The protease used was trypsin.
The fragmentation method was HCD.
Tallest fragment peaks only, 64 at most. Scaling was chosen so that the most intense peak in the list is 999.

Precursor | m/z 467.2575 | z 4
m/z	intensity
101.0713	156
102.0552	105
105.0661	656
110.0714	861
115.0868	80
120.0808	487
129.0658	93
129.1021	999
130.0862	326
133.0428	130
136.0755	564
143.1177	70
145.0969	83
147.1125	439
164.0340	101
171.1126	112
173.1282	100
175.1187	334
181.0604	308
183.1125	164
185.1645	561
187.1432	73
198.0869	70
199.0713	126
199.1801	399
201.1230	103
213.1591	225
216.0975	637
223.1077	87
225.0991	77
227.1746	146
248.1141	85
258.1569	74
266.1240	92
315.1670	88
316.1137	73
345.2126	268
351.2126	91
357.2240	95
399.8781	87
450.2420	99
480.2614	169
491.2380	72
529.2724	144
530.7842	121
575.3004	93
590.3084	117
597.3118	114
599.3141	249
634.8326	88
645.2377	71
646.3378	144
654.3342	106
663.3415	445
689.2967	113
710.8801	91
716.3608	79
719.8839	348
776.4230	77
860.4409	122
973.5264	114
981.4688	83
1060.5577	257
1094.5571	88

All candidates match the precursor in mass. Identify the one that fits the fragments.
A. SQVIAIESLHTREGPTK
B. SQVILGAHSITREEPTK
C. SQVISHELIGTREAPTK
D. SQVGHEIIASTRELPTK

Choice B, SQVILGAHSITREEPTK. Matched fragment ions of the b and y series: 8 for A, 15 for B, 8 for C and 6 for D.

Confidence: 99%
Assignments: 101.07 [immonium Q], 102.06 [immonium E], 110.07 [immonium H], 129.10 [y1-H2O], 130.09 [y1-NH3], 147.11 [y1], 198.09 [b2-H2O], 199.07 [b2-NH3], 216.10 [b2], 266.12 [internal GAH], 315.17 [b3], 345.21 [y3], 399.88 [y10^3+], 480.26 [y13^3+], 530.78 [y9^2+], 590.31 [y10-H2O^2+], 599.31 [y10^2+], 634.83 [y11^2+], 654.33 [y12-H2O^2+], 663.34 [y12^2+], 710.88 [y13-H2O^2+], 719.88 [y13^2+], 776.42 [y14^2+], 860.44 [y7], 973.53 [y8], 1060.56 [y9]